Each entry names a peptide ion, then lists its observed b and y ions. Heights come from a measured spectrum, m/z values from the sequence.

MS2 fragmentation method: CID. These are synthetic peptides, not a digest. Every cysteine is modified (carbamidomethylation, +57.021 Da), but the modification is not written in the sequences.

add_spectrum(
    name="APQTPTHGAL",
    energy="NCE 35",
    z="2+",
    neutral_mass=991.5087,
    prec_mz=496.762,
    mz_values=np.array([169.097, 203.139, 260.160, 297.156, 298.164, 348.687, 367.185, 395.696, 397.219, 398.203, 431.214, 461.243, 498.267, 595.320, 596.304, 696.367, 733.363, 790.384, 824.426, 861.421, 921.479]),
    intensity_values=np.array([5, 1, 3, 3, 5, 1, 3, 34, 6, 17, 52, 100, 1, 48, 15, 41, 8, 3, 15, 7, 1]),
    ann=["b2", "y2", "y3", "b3", "y6^2", "y7^2", "b7^2", "b8^2", "y4", "b4", "b9^2", "y9^2", "y5", "y6", "b6", "y7", "b7", "b8", "y8", "b9", "y9"]
)

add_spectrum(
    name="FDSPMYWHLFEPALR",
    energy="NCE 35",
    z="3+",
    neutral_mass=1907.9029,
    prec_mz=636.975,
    mz_values=np.array([228.650, 263.103, 288.203, 293.171, 350.135, 359.240, 366.706, 423.248, 447.187, 456.293, 491.777, 532.718, 578.228, 585.336, 589.260, 662.795, 666.348, 727.316, 731.869, 732.404, 741.291, 780.395, 811.361, 823.911, 845.488, 867.903, 881.424, 927.371, 982.547, 1064.429, 1168.626, 1177.514, 1324.582, 1331.690, 1453.625]),
    intensity_values=np.array([1, 13, 1, 1, 8, 1, 1, 1, 1, 14, 6, 1, 1, 28, 1, 2, 24, 4, 22, 22, 1, 79, 1, 100, 3, 1, 13, 1, 1, 1, 1, 1, 1, 1, 1]),
    ann=["y4^2", "b2", "y2", "y5^2", "b3", "y3", "y6^2", "y7^2", "b4", "y4", "y8^2", "b8^2", "b5", "y5", "b9^2", "b10^2", "y10^2", "b11^2", "y11^2", "y6", "b6", "y12^2", "b13^2", "y13^2", "y7", "b14^2", "y14^2", "b7", "y8", "b8", "y9", "b9", "b10", "y10", "b11"]
)

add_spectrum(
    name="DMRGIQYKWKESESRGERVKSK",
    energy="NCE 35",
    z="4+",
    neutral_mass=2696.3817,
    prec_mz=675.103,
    mz_values=np.array([202.092, 231.158, 234.145, 247.075, 249.489, 268.496, 287.144, 309.208, 331.504, 349.540, 351.174, 362.240, 392.555, 393.531, 402.240, 403.176, 432.705, 436.229, 460.197, 461.308, 479.243, 480.291, 496.753, 507.278, 508.254, 523.807, 551.268, 569.304, 573.281, 580.279, 588.328, 589.792, 612.003, 617.409, 631.844, 632.312, 651.320, 653.840, 666.357, 694.334, 696.365, 701.340, 718.361, 746.367, 746.452, 746.738, 760.413, 761.877, 765.745, 779.390, 803.473, 817.779, 826.398, 853.453, 861.459, 864.403, 869.914, 917.500, 959.574, 976.476, 992.498, 999.032, 1040.997, 1046.607, 1119.603, 1168.582, 1175.649, 1178.578, 1232.629, 1262.681, 1276.145, 1291.685, 1306.672, 1651.790]),
    intensity_values=np.array([1, 1, 1, 1, 1, 1, 1, 1, 1, 1, 1, 1, 1, 1, 2, 2, 1, 1, 28, 3, 1, 2, 3, 4, 2, 89, 2, 17, 9, 3, 11, 16, 10, 36, 32, 32, 9, 22, 36, 6, 36, 20, 9, 6, 6, 6, 34, 3, 8, 3, 10, 13, 64, 100, 4, 25, 6, 10, 1, 1, 19, 4, 1, 1, 1, 1, 1, 2, 1, 1, 1, 1, 1, 1]),
    ann=["b3^2", "y4^2", "y2", "b2", "y6^3", "y7^3", "b5^2", "y5^2", "b8^3", "y9^3", "b6^2", "y3", "y10^3", "b9^3", "y7^2", "b3", "b7^2", "b10^3", "b4", "y4", "b11^3", "y8^2", "b8^2", "y13^3", "b12^3", "y9^2", "b13^3", "y14^3", "b5", "b14^3", "y10^2", "b9^2", "y15^3", "y5", "y11^2", "b15^3", "b16^3", "b10^2", "y16^3", "b17^3", "y12^2", "b6", "b11^2", "b18^3", "y6", "y18^3", "y13^2", "b12^2", "y19^3", "b19^3", "y7", "y20^3", "b13^2", "y14^2", "y21^3", "b7", "b14^2", "y15^2", "y8", "b16^2", "b8", "y16^2", "b17^2", "y9", "y18^2", "b19^2", "y10", "b9", "b20^2", "y11", "b21^2", "y21^2", "b10", "b13"]
)

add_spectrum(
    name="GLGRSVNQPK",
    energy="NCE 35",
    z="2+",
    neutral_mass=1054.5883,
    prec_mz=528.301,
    mz_values=np.array([171.113, 228.134, 236.137, 244.166, 293.171, 342.693, 372.224, 384.235, 406.722, 414.738, 443.249, 455.249, 471.267, 486.267, 499.791, 570.336, 585.336, 672.367, 684.379, 812.437, 828.469, 885.490, 909.490]),
    intensity_values=np.array([1, 1, 1, 36, 1, 1, 2, 6, 3, 1, 6, 5, 2, 6, 2, 8, 2, 8, 20, 100, 1, 3, 1]),
    ann=["b2", "b3", "b5^2", "y2", "y5^2", "b7^2", "y3", "b4", "b8^2", "y7^2", "y8^2", "b9^2", "b5", "y4", "y9^2", "b6", "y5", "y6", "b7", "b8", "y7", "y8", "b9"]
)